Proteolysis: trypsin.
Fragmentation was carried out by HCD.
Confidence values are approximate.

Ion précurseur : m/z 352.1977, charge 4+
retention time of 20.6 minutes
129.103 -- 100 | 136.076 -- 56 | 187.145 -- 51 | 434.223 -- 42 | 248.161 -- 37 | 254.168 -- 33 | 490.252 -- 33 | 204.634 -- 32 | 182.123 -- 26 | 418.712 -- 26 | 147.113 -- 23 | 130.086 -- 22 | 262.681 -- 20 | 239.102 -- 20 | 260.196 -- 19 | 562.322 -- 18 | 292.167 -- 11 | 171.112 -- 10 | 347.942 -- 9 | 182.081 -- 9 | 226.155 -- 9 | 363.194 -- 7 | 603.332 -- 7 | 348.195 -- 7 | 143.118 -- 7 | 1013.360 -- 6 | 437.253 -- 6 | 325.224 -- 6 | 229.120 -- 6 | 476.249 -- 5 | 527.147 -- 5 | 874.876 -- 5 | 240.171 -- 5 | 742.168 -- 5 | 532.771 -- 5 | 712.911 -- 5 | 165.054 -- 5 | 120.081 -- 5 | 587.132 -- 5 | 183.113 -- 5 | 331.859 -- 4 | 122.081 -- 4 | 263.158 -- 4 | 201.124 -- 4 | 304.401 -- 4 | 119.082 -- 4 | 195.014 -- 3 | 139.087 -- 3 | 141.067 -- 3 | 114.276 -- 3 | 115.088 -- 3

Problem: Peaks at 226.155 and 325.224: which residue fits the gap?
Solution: The gap amounts to 99.069; the matching residue is valine (V) at residue mass 99.068.

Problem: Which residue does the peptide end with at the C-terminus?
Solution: K = lysine.

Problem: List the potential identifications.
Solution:
* PKVQVEYKGETK (99%)

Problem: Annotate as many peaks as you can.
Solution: y1-H2O = 129.103; y1-NH3 = 130.086; Y immonium = 136.076; y1 = 147.113; b2 = 226.155; y2 = 248.161; b3 = 325.224; precursor-NH3^4 = 347.942; precursor-NH3^4+i = 348.195; y6^2 = 363.194; y7-H2O^2 = 418.712; y4 = 434.223; y9-NH3^2 = 532.771; y5 = 562.322

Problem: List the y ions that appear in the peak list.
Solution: y1, y2, y4, y5 and y6.

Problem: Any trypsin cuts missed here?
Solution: 2 skipped, after K2 and K8.

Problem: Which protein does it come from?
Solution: Heat shock-related 70 kDa protein 2 (HSPA2, P54652), residues 102 to 113 (not unique: other genes encoding it, 1).